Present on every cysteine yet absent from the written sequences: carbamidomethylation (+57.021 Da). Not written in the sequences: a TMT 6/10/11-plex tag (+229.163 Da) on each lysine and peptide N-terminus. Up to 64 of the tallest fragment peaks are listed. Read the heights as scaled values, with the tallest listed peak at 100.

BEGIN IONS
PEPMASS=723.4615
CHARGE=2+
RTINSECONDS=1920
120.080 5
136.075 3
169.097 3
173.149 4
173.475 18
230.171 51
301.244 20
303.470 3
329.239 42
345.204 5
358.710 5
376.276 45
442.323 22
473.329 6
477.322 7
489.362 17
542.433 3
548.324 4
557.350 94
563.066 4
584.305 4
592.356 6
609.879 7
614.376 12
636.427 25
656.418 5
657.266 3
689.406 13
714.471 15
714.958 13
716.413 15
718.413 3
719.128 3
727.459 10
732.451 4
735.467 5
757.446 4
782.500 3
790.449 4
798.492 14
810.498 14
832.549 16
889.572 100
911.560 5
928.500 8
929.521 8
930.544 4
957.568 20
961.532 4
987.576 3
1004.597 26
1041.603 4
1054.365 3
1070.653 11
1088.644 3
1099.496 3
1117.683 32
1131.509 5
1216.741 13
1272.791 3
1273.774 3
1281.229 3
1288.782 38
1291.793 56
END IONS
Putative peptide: VLDGPVFLK
Assignment confidence: very high, 99%
PTMs: only the fixed ones
Elemental formula: C64[13C]8H118N12[15N]2O16
Monoisotopic mass: 1444.9059 Da
Measured neutral mass: 1444.908 Da
Residues the ladder does not order: P5-V6
Peak identities:
imm(F) 120.08
cleaved tag 230.17
a1 301.24
b1 329.24
y1 376.28
b2 442.32
y2 489.36
b3 557.35
b4 614.38
y3 636.43
a6 782.50
b6 810.50
y5 832.55
y6 889.57
b7 957.57
y7-NH3 987.58
y7 1004.60
b8 1070.65
y8 1117.68

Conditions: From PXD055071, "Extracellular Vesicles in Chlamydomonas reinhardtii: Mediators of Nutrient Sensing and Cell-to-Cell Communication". Sampled organism(s): Chlamydomonas reinhardtii. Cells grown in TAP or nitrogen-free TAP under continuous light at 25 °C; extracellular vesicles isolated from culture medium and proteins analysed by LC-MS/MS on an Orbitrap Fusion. Conditions of this sample: material: extracellular vesicles from culture medium. The protease here was trypsin. How were the spectra acquired? On Orbitrap Fusion, using HCD.